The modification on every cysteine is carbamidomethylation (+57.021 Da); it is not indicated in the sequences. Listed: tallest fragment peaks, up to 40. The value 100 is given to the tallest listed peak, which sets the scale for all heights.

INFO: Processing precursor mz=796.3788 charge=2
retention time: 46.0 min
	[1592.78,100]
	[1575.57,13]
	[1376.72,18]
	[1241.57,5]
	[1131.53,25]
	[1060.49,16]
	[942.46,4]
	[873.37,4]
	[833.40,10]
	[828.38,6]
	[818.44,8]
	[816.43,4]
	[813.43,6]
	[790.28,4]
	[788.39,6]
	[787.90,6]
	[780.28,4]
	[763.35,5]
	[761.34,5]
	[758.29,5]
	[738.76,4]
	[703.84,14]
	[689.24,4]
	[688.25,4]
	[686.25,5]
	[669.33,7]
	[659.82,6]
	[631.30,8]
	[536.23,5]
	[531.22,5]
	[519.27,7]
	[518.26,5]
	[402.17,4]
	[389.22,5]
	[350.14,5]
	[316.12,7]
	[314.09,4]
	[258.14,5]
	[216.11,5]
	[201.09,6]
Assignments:
1131.53,b10
1060.49,b9
518.26,b4
761.34,b6
Ranking: {"EFIQENALDAEVDV": "probable"}
Mods: none
Theoretical neutral mass: 1590.7413 Da
Error: +1.1 ppm
Share of listed intensity explained: 14%
Bonds covered: 4 of 13
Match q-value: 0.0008
Taxon: Caulobacter vibrioides

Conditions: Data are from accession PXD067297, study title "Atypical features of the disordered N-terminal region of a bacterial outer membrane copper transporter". Taxonomy: Caulobacter vibrioides NA1000. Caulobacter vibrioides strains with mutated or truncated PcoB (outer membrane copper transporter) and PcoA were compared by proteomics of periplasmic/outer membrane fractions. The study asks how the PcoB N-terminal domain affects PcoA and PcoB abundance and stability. Sample conditions: strain: NA1000; medium: PYE. Digestion enzyme: trypsin. MS used: timsTOF Pro.